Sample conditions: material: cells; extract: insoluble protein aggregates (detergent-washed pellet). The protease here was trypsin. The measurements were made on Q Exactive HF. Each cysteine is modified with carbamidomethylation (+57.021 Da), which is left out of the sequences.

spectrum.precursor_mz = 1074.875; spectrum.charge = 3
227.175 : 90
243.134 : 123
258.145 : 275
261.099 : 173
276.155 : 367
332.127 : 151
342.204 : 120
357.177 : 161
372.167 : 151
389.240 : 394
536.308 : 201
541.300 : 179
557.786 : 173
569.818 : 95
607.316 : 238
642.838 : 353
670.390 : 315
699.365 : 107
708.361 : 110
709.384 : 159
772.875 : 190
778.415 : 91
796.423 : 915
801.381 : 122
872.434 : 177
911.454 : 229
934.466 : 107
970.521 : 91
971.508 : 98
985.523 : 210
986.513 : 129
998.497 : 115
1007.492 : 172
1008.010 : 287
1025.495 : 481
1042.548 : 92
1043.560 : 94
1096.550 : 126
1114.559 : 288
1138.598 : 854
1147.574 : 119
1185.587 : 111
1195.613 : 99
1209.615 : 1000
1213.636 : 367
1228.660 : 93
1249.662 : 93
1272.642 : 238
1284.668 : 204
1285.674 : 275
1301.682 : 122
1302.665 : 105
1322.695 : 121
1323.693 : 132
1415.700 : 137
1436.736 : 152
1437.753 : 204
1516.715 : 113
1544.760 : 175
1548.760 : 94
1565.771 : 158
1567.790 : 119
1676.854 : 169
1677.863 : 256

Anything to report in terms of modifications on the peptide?
No, none.

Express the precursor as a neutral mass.
3221.603 Da, the result of (m/z minus 1.00728) times 3.

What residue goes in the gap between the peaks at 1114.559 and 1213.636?
Observed difference: 99.077. Matching residue: valine (V). Residue mass: 99.068.

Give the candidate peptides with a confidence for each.
ELGTKDDLLEVAMELENIALNDPYFIEK
Probability: 0.99

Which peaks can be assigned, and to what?
227.18: int. LL | 243.13: b2 | 258.15: y2-H2O | 276.16: y2 | 332.13: int. AME | 342.20: int. DLL | 357.18: int. LEN | 389.24: y3 | 536.31: y4 | 557.79: b10^2+ | 607.32: b11^2+ | 642.84: b12^2+ | 699.37: y5 | 708.36: b13^2+ | 772.88: b14^2+ | 778.42: y6-H2O | 796.42: y6 | 872.43: b8 | 911.45: y7 | 985.52: b9 | 998.50: b18-H2O^2+ | 1007.49: b18^2+ | 1025.50: y8 | 1096.55: b10-H2O | 1114.56: b10 | 1138.60: y9 | 1147.57: b21-H2O^2+ | 1195.61: b11-H2O | 1209.62: y10 | 1213.64: b11 | 1284.67: b12 | 1285.67: b12 13C | 1322.70: y11 | 1323.69: y11 13C | 1415.70: b13 | 1436.74: y12 | 1544.76: b14 | 1548.76: y13-NH3 | 1565.77: y13

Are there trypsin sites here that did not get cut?
1 (after K5).

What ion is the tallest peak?
m/z 1209.615 represents y10, namely the last 10 residues (ALNDPYFIEK), charge 1+.